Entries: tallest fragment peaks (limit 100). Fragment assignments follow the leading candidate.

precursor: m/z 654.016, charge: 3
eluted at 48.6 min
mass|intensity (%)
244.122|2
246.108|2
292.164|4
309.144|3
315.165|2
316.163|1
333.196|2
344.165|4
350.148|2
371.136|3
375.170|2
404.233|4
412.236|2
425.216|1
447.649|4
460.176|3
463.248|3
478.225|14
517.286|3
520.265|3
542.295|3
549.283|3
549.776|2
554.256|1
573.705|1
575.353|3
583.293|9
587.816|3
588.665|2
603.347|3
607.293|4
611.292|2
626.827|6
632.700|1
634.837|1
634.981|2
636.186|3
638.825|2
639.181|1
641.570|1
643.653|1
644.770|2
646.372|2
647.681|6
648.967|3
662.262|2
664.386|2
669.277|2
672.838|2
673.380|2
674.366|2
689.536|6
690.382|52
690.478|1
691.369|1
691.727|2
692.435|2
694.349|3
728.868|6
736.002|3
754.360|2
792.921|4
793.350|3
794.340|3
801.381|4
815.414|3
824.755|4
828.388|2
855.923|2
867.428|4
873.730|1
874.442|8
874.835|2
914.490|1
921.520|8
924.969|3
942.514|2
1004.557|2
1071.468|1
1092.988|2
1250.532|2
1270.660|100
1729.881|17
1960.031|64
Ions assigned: int. YK (292.164), int. KAD (315.165), y2-17 (316.163), y2 (333.196), int. DPH (350.148), y3 (404.233), b9^2 (520.265), b5 (575.353), y10-18^2 (626.827), y5 (664.386), b6 (690.382), y12^2 (728.868), y13^2 (792.921), y14^2 (874.442), y7 (921.520), y10 (1270.660), y14-18 (1729.881), precursor (1960.031)
Ranked matches:
- IVYKADPHDEKFIAWK (0.99)
Modifications: none; Chemical formula: C94H138N22O24; Intensity explained: 62%; Bond coverage: 9 of 15; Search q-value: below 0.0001; Source protein: GTP pyrophosphokinase (SAMN05444388_10639, A0A1M5PTW2); Taxon: Flavobacterium johnsoniae; Neutral mass: 1959.026 Da

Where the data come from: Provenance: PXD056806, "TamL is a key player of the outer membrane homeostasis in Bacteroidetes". The sample comes from Flavobacterium johnsoniae. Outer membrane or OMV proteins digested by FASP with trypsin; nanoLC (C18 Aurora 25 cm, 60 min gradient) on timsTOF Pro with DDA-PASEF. The digestion used trypsin. The instrument in this experiment was timsTOF Pro.